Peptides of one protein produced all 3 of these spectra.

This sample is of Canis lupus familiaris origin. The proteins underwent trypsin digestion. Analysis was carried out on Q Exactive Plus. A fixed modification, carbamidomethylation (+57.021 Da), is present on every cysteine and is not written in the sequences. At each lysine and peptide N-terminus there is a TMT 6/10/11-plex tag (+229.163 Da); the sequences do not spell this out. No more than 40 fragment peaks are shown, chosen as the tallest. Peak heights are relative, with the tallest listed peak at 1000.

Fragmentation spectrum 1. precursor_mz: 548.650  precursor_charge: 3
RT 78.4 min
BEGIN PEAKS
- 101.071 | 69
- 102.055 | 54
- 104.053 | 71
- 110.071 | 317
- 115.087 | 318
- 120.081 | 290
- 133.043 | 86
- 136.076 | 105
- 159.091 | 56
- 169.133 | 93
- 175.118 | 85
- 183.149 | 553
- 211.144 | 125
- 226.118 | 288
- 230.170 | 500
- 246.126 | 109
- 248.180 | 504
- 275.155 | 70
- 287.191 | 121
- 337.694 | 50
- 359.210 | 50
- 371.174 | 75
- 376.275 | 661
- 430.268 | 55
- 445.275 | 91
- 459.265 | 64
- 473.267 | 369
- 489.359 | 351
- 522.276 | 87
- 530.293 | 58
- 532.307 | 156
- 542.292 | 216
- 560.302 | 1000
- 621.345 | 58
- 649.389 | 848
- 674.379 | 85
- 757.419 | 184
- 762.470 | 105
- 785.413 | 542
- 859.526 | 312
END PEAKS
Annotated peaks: immonium Q at 101.071, immonium C(cam) at 133.043, immonium W at 159.091, PI-CO internal at 183.149, PI internal at 211.144, PQ internal at 226.118, tag ion at 230.170, b1+ at 287.191, PIC internal at 371.174, y1+ at 376.275, y5++ at 430.268, a2+ at 445.275, b2+ at 473.267, y2+ at 489.359, a3+ at 532.307, b3-H2O+ at 542.292, b3+ at 560.302, y3+ at 649.389, a5+ at 757.419, y4+ at 762.470, b5+ at 785.413, y5+ at 859.526
Interpretation: GWSPQPICIK [0.99]

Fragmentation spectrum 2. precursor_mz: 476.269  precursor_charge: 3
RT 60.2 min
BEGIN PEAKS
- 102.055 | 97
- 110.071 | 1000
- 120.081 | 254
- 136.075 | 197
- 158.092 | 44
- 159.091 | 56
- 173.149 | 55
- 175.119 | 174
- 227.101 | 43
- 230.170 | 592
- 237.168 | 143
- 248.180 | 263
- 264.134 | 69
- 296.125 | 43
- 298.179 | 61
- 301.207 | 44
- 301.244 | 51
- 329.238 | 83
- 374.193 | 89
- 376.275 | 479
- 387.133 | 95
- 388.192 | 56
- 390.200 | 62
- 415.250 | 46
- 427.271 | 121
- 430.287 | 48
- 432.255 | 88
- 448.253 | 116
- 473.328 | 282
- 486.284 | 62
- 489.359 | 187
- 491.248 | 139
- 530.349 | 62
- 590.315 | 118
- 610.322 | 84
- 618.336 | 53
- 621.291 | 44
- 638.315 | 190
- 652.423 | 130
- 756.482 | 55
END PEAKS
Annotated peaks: immonium H at 110.071, immonium F at 120.081, immonium Y at 136.075, tag ion at 230.170, y1+ at 376.275, b4++ at 388.192, b1+ at 390.200, y2+ at 489.359, b2+ at 491.248, a3+ at 610.322, b3+ at 638.315, y3+ at 652.423
Interpretation: CTFHYLK [0.99]

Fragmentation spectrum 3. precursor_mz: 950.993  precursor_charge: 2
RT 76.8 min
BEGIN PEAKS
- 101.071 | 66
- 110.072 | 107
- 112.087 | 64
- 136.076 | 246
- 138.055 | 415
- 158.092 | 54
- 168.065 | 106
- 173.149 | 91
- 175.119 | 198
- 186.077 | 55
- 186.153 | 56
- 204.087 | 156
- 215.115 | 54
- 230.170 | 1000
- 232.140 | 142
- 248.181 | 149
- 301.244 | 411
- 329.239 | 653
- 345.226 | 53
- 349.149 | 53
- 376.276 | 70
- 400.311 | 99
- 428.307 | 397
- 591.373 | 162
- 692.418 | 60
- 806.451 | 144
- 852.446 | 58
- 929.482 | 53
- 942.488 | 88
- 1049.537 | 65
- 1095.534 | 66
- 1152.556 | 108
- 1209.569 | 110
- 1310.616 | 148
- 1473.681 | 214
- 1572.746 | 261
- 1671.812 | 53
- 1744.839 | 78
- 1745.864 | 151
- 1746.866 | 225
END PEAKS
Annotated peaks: immonium Q at 101.071, immonium R-NH3 at 112.087, immonium Y at 136.076, y1-NH3+ at 158.092, y1+ at 175.119, y2-NH3+ at 215.115, tag ion at 230.170, y2+ at 232.140, a1+ at 301.244, b1+ at 329.239, y3+ at 345.226, GYQ internal at 349.149, a2+ at 400.311, b2+ at 428.307, b3+ at 591.373, b4+ at 692.418, y7+ at 806.451, b5+ at 852.446, parent-NH3++ at 942.488, y9+ at 1049.537, b7+ at 1095.534, b8+ at 1152.556, y10+ at 1209.569, y11+ at 1310.616, y12+ at 1473.681, y13+ at 1572.746
Interpretation: VVYTCNEGYQLIGR [0.99]

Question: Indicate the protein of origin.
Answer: Complement factor H (CFH, A0A8C0S2A6).

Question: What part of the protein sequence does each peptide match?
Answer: VVYTCNEGYQLIGR (110-123), CTFHYLK (387-393), GWSPQPICIK (495-504).

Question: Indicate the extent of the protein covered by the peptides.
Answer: Sequence coverage: 31/1233 residues, 3%.